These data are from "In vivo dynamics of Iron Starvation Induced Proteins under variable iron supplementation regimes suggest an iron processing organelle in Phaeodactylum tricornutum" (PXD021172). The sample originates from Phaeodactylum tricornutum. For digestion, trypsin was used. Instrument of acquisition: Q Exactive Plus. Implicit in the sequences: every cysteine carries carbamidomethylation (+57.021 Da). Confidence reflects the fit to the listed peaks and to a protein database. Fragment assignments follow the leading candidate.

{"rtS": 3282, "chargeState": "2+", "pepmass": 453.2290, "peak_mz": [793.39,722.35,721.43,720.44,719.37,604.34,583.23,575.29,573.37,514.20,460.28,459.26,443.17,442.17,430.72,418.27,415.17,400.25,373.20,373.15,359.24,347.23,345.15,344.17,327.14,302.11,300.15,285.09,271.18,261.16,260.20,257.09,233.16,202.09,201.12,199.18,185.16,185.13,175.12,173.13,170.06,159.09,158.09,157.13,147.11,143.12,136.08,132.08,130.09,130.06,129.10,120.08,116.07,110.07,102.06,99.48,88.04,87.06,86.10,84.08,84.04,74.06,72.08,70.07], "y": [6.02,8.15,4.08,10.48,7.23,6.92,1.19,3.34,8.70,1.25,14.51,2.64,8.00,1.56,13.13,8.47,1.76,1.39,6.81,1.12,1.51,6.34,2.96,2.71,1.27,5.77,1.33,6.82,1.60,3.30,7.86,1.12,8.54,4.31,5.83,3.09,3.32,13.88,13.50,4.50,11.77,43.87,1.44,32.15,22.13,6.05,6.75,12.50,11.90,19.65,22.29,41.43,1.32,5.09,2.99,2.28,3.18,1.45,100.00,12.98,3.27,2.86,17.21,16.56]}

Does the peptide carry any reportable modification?
None.

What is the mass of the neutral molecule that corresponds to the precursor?
(m/z − 1.00728) × 2 = 904.443 Da.

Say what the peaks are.
immonium L/I = 86.10 | immonium W = 159.09 | y1-H2O = 129.10 | y1 = 147.11 | immonium K-NH3 = 84.08 | y1-NH3 = 130.09 | y4 = 418.27 | y2 = 260.20 | y6 = 719.37 | y5 = 604.34 | y3 = 347.23 | y4-NH3 2+ = 201.12 | b2 = 302.11 | immonium D = 88.04 | int(WAS) = 345.15 | y4-H2O = 400.25 | int(WAS-H2O) = 327.14 | int(DWA) = 373.15

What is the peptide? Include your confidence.
- WDWASLK (99%)
Looks chimeric with: ALFLTALR [z=2] - y1 = 175.12 | b2 = 185.13 | y3 = 359.24 | y4 = 460.28 | y5 = 573.37 | y6 = 720.44